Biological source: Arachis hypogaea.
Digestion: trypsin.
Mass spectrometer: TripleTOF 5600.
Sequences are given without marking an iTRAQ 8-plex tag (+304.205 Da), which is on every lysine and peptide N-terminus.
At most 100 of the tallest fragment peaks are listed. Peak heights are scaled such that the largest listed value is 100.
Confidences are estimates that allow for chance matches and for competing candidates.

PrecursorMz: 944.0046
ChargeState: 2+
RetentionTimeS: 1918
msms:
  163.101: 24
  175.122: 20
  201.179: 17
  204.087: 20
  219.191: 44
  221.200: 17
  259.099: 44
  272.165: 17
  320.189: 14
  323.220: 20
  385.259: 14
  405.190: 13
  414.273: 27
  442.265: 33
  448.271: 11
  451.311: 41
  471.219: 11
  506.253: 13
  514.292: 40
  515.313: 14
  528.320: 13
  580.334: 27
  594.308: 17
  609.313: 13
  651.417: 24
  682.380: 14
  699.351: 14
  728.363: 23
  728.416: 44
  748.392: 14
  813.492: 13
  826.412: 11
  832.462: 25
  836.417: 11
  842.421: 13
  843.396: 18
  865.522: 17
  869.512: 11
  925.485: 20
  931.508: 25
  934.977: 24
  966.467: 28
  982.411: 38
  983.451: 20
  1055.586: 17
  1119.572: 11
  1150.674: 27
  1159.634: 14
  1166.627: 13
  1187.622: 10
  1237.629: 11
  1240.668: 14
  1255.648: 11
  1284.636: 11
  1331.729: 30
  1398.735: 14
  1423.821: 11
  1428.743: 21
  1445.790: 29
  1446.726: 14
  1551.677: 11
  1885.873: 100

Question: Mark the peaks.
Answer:
175.122	y1
385.259	y3
514.292	y4
1055.586	y9
1331.729	y11
1445.790	y12
442.265	b1
832.462	b4
1159.634	b7
580.334	b7++
826.412	y7-NH3
1150.674	y10-H2O
1428.743	y12-NH3
414.273	a1
528.320	a2

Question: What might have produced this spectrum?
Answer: HNYLVLDVDEIPR (prob. 99%)

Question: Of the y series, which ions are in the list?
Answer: y1, y3, y4, y9, y11 and y12.

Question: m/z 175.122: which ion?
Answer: The identity of the m/z 175.122 peak is y1: the last residue (R), charge 1+.

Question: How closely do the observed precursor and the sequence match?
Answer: Theory gives m/z 944.0175; the error is then -13.7 ppm.

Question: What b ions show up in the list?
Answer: b1, b4 and b7.